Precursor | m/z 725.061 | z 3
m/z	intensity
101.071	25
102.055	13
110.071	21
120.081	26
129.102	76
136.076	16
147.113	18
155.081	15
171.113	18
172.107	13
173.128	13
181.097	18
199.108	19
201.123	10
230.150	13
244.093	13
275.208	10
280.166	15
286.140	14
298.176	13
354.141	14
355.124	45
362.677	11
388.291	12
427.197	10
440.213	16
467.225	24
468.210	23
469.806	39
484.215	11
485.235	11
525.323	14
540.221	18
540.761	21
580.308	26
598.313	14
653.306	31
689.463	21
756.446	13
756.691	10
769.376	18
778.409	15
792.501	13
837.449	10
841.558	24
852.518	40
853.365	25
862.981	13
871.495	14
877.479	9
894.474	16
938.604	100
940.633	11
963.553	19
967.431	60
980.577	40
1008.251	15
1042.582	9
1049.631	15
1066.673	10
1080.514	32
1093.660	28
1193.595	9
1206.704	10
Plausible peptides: {"HGMDVLAENLLQYSTIKLK": 0.98}
PTMs: none | Formula: C97H161N25O29S | Theoretical neutral mass: 2172.1613 Da | Protein: DNA polymerase I (polA, B2UNN5) | Protein positions: 471-489 | Species: Akkermansia muciniphila | Observed mass: 2172.161 Da
Peak annotations: 101.071: Q immonium, 102.055: E immonium, 110.071: H immonium, 129.102: y1-H2O, 136.076: Y immonium, 147.113: y1, 362.677: b7^2, 388.291: y3, 427.197: b8^2, 484.215: b9^2, 540.221: b5, 540.761: b10^2, 653.306: b6, 852.518: y7, 963.553: y8-NH3, 967.431: b9, 980.577: y8, 1080.514: b10, 1093.660: y9, 1193.595: b11

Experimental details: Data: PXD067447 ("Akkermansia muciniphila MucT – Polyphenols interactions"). The sample under study is from Akkermansia muciniphila ATCC BAA-835. Experimental condition: strain: MucT (ATCC BAA-835); material: cells; medium: basal medium; treatment: vehicle control; time: 21 h. Enzymatic digestion was performed using trypsin. The mass spectrometer used was Orbitrap Exploris 480, with HCD as the fragmentation method.